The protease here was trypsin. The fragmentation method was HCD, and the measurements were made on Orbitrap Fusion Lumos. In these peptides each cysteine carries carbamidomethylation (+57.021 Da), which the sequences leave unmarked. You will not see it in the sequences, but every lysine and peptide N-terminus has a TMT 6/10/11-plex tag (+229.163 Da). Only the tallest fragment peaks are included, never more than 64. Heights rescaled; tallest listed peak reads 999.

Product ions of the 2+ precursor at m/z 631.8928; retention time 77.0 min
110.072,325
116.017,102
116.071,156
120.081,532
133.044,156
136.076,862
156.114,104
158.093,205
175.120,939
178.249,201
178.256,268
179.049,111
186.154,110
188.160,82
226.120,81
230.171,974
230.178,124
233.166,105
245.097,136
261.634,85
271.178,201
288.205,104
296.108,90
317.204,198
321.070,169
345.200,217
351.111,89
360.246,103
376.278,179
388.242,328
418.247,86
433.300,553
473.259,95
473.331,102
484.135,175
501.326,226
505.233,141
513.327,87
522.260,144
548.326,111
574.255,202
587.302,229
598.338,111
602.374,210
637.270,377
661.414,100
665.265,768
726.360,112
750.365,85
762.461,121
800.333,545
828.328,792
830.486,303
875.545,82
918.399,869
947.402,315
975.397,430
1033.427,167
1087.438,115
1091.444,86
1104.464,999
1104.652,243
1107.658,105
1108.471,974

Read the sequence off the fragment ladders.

The uncharged mass of the precursor at m/z 631.8928 (2+) is 1261.771 Da.

y series, C-terminal residue first, counted from water plus a proton (19.018):
y1 376.278: +357.260 = K(+229.16)
y2 433.300: +57.022 = G
y3 548.326: +115.026 = D
y4 661.414: +113.088 = L/I
y5 762.461: +101.047 = T
y6 875.545: +113.084 = L/I
The whole peptide (MH+) lies 387.23 above the last y ion, matching possibly A + S, or G + T, after taking off the terminal +229.16

b series, N-terminal residue first, counted from a proton (1.007):
b1 317.204: +316.197 = S with the terminal +229.16
b2 388.242: +71.038 = A
b3 501.326: +113.084 = L/I
b4 602.374: +101.048 = T
b6 830.486: +228.112 = possibly D + L/I, or E + V, or M + P
From the last b ion up to MH+ less water: 414.28 = possibly G + K(+229.16)

The peptide that matches is SALTLDGK, with a calculated mass of 1261.765 Da. Note that the steps do not separate L from I.

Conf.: 99%
Peak labels:
230.171 → tag ion
317.204 → b1
360.246 → a2
376.278 → y1
388.242 → b2
433.300 → y2
473.331 → a3
501.326 → b3
548.326 → y3
602.374 → b4
661.414 → y4
762.461 → y5
830.486 → b6
875.545 → y6